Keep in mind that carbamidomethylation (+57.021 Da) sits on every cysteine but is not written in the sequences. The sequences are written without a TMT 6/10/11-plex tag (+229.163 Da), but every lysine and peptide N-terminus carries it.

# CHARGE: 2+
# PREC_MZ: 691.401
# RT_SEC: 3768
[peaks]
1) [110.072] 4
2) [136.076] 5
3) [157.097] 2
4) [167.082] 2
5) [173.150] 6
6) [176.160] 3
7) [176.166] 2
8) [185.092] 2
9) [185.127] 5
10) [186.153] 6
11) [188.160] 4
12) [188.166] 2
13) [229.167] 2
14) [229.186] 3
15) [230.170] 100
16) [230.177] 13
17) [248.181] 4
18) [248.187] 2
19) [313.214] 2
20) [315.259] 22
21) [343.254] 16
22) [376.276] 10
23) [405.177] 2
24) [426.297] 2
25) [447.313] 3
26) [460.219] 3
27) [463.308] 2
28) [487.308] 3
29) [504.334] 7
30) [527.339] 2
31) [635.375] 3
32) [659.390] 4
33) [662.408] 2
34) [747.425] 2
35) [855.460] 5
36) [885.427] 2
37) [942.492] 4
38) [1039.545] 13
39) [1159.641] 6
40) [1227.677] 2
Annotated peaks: 376.28 [y1], 504.33 [y2], 635.38 [y3], 855.46 [y5], 942.49 [y6], 1039.55 [y7], 343.25 [b1], 527.34 [b3], 747.43 [b5], 487.31 [y2-NH3], 315.26 [a1], 405.18 [internal PSYG], 136.08 [Y immonium], 230.17 [intact tag]
Assignment: LPSYGMQK
Probability: 0.99
Modifications: only the fixed ones
Molecular formula: C57[13C]8H106N12[15N]2O16S
Cleavages seen: 6 of 7
From protein: ATP-dependent DNA/RNA helicase DHX36 (DHX36, Q9H2U1)
Organism: Homo sapiens
Measured neutral mass: 1380.787 Da
Order taken from the database: Y4-G5

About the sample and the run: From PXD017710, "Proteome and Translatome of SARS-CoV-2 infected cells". Organism(s): Homo sapiens. Conditions of this sample: run type: fraction series; material: cells; fraction: 6. Proteolytic enzyme: trypsin. Spectra were recorded on Q Exactive HF using HCD fragmentation.